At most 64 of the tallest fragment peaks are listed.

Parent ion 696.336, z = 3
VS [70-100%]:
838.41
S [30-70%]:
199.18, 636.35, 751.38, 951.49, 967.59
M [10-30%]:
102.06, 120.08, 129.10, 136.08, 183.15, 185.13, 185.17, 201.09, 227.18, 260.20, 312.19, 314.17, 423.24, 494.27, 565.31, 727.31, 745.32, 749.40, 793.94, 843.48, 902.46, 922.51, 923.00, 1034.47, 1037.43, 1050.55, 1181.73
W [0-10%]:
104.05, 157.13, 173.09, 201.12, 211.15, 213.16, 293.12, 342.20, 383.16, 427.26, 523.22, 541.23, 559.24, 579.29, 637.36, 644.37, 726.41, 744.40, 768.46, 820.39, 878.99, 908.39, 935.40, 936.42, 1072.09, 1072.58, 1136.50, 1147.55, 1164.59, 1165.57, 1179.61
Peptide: EAAESAWYEVISDAAATFR - 0.99
PTMs: none; Intensity explained: 54%; Species: Nitratidesulfovibrio vulgaris; Neutral mass: 2085.986 Da; Stretches of unproven order: E1-A2, A3-A6, T17-R19
Peak assignments:
838.41,y8
951.49,y9
751.38,y7
636.35,y6
565.31,y5
494.27,y4
1037.43,b9
102.06,a1
120.08,F immonium
136.08,Y immonium
201.09,b2
423.24,y3
1050.55,y10
745.32,b7
185.17,VI-CO internal
727.31,b7-H2O
201.12,IS internal
541.23,b6-H2O
293.12,YE internal
820.39,y8-H2O
908.39,b8
342.20,EVI internal
1136.50,b10
559.24,b6
173.09,a2
213.16,VI internal
1179.61,y11
383.16,b4-H2O

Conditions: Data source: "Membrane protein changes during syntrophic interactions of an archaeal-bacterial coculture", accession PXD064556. The study covers Nitratidesulfovibrio vulgaris str. Hildenborough and Methanococcus maripaludis S2. Conditions of this sample: material: whole cells; medium: CCMA medium, anaerobic, 37 °C; time: stationary phase. The digesting enzyme was trypsin. Acquisition: HCD on Orbitrap Exploris 480.